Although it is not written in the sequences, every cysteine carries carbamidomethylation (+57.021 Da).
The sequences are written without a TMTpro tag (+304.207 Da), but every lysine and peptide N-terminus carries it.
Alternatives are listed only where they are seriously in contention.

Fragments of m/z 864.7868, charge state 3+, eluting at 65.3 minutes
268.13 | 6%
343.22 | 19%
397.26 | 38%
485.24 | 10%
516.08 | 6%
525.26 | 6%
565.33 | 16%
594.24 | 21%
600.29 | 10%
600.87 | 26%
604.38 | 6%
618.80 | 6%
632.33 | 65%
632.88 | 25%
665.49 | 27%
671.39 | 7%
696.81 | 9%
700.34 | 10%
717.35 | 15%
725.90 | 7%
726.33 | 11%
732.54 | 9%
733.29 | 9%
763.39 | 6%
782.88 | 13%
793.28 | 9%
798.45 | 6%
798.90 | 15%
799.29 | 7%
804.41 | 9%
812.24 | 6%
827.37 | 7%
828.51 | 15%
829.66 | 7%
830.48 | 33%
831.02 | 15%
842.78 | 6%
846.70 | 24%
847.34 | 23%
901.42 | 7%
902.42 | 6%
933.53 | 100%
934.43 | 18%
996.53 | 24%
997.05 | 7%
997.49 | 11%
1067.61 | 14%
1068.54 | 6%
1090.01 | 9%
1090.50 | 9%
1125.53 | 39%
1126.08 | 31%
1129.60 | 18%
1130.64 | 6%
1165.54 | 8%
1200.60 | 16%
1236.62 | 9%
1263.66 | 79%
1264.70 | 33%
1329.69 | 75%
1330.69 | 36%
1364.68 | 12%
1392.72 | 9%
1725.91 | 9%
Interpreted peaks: 343.22 = y3, 397.26 = y4-NH3, 485.24 = y5, 525.26 = y11-H2O++, 565.33 = b8++, 600.29 = y6, 600.87 = b9++, 604.38 = b3, 632.33 = y13++, 665.49 = b10++, 671.39 = y7, 696.81 = y14++, 732.54 = y15++, 733.29 = b4, 763.39 = b12++, 798.90 = b13++, 804.41 = b5, 830.48 = y17++, 933.53 = b6, 934.43 = b6 iso1, 996.53 = y10, 997.05 = b17++, 1067.61 = y11, 1068.54 = y11 iso1, 1090.01 = b19++, 1125.53 = b20++, 1129.60 = b8, 1130.64 = b8 iso1, 1200.60 = b9, 1263.66 = y13, 1264.70 = y13 iso1, 1329.69 = b10, 1330.69 = b10 iso1, 1392.72 = y14, 1725.91 = b14
Rank 1: EAVEAEPVAEPVAEPVADAAPAR
Reliability: 0.99
Modifications: only the fixed ones
Calculated monoisotopic mass: 2591.3404 Da
Intensity explained: 71%
Bond coverage: 15 of 22
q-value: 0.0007
Protein: Ribonuclease E (KY5_2715c, A0A291Q8D8)
Position in protein: 1190-1212
Observed mass: 2591.339 Da
Residues whose order the peaks leave open: E1-V3, P7-V8, P11-V12, P15-V16, P21-R23

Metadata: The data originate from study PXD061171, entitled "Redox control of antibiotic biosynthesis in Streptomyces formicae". The sample is from Streptomyces formicae. Experimental condition: material: whole-cell biomass; medium: SFM agar; time: 5 days growth. The protein sample was treated with trypsin for digestion. Setup: Orbitrap Eclipse, CID. Fragment m/z values are accurate only to about 0.5.